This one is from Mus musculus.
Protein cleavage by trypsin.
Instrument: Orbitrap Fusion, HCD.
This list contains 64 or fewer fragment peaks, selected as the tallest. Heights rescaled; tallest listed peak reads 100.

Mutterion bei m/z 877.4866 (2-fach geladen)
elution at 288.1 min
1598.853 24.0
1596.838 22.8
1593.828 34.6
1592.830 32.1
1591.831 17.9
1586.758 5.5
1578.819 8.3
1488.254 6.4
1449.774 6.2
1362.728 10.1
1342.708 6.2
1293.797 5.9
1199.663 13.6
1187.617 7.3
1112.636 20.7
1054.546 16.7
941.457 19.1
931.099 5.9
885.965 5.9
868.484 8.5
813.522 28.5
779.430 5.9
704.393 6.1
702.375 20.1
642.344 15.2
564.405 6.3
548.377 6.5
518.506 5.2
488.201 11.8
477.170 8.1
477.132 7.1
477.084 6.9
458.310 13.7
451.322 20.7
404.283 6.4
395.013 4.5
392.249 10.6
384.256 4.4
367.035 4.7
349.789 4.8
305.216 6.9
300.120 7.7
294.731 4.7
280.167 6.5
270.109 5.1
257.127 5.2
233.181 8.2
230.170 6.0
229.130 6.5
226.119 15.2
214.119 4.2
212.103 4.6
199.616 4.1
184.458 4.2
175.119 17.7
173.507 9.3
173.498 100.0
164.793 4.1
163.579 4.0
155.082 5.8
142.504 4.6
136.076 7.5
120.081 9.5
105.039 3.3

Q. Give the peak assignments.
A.
* 175.119 = y1 +R
* 458.310 = y4 +LVA
* 813.522 = y7 +LIE
* 1112.636 = y10 +PSD
* 1199.663 = y11 +S
* 1362.728 = y12 +Y
* 392.249 = b1 +(tmtpro)-S
* 642.344 = b3 +YS
* 941.457 = b6 +PSD
* 1054.546 = b7 +L
* 229.130 = y2-NH3
* 868.484 = precursor-H2O 2+
* 300.120 = internal PSD
* 136.076 = Y immonium
* 305.216 = tag ion

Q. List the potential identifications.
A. (tmtpro)-SYSPSDLIELVAR
Assignment confidence: 0.99

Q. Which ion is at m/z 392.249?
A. m/z 392.249 is b1: the first residue (S), charge 1+.

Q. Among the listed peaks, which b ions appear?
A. b1, b3, b6 and b7.

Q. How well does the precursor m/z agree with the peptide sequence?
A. Expected m/z 877.4864; deviation +0.2 ppm.

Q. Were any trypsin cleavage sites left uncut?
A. No site was missed.